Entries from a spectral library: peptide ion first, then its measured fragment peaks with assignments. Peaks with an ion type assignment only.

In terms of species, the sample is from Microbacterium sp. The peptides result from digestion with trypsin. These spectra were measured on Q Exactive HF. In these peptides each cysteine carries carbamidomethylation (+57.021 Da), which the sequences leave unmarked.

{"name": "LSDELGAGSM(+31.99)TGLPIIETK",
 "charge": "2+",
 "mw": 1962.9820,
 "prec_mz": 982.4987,
 "peaks": [[147.113, 7, "y1"], [183.150, 11, "int(LP-CO)"], [211.143, 6, "int(LP)"], [243.133, 9, "int(EL)"], [245.077, 21, "int(DE)"], [248.161, 26, "y2"], [298.139, 9, "b3-H2O"], [316.152, 8, "b3"], [332.108, 30, "int(SDE)"], [358.161, 9, "int(DEL)"], [359.191, 23, "y3-H2O"], [377.204, 10, "y3"], [417.196, 6, "a4"], [445.191, 36, "b4"], [490.288, 24, "y4"], [700.426, 100, "y6"], [870.537, 10, "y8"], [971.577, 8, "y9"], [1134.602, 7, "y10"], [1221.634, 10, "y11"], [1278.661, 54, "y12"], [1349.698, 21, "y13"], [1406.721, 71, "y14"]]}
Certainty: 0.90

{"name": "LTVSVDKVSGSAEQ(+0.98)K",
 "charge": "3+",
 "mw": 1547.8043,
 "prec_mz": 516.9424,
 "peaks": [[129.102, 100, "y1-H2O"], [130.087, 21, "y1-NH3"], [147.113, 35, "y1"], [159.113, 38, "int(VS-CO)"], [173.129, 39, "int(TV-CO)"], [187.108, 26, "int(VS)"], [187.144, 75, "a2"], [197.129, 35, "b2-H2O"], [201.125, 10, "int(TV)"], [215.139, 57, "b2"], [244.130, 28, "int(DK)"], [258.145, 25, "y2-H2O"], [276.155, 20, "y2"], [343.199, 7, "int(VDK)"], [401.201, 5, "int(VSVD)"], [620.288, 9, "y6"], [707.321, 56, "y7"], [806.392, 28, "y8"], [934.491, 6, "y9"], [1049.518, 22, "y10"]]}
Certainty: 0.99

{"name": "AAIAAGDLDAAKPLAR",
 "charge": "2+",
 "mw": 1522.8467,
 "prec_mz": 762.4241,
 "peaks": [[175.119, 34, "y1"], [256.165, 64, "b3"], [327.203, 20, "b4"], [456.291, 29, "y4"], [584.385, 19, "y5"], [726.461, 25, "y7"], [841.495, 23, "y8"], [1126.620, 100, "y11"], [1197.652, 66, "y12"], [1268.679, 27, "y13"]]}
Certainty: 0.90